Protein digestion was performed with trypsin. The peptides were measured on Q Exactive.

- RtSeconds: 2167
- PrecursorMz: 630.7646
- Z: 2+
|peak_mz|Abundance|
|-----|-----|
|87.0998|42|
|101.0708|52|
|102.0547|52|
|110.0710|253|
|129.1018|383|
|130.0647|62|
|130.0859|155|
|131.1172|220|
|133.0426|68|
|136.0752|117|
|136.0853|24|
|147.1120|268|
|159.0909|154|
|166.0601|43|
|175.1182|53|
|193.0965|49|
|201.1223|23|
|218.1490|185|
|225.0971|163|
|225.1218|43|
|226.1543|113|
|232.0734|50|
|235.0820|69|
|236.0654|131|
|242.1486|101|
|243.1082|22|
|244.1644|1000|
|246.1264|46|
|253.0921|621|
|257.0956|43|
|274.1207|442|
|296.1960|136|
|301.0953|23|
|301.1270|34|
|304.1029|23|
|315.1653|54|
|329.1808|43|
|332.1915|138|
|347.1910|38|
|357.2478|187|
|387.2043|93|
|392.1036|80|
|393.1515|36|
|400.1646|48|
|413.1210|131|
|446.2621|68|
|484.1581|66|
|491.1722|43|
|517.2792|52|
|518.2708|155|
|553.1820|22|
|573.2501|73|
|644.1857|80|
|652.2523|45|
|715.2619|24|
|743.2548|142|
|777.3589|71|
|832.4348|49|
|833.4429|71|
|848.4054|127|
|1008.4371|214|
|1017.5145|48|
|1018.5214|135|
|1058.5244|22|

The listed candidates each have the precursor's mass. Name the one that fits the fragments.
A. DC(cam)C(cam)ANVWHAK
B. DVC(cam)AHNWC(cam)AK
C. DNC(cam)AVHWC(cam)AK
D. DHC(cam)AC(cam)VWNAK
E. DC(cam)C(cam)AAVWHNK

(D)
b and y ions with a match: 3 for A, 3 for B, 3 for C, 12 for D and 2 for E.

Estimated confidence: 99%
Explained peaks: 147.11 is y1, 218.15 is y2, 332.19 is y3, 518.27 is y4, 848.41 is y7, 1008.44 is y8, 573.25 is y9^2+, 253.09 is b2, 413.12 is b3, 484.16 is b4, 644.19 is b5, 743.25 is b6, 129.10 is y1-H2O, 130.09 is y1-NH3, 201.12 is y2-NH3, 315.17 is y3-NH3, 235.08 is b2-H2O, 225.10 is a2, 715.26 is a6, 232.07 is int. C(cam)A, 301.13 is int. WN, 392.10 is int. C(cam)AC(cam), 491.17 is int. C(cam)AC(cam)V, 110.07 is H immonium, 133.04 is C(cam) immonium, 159.09 is W immonium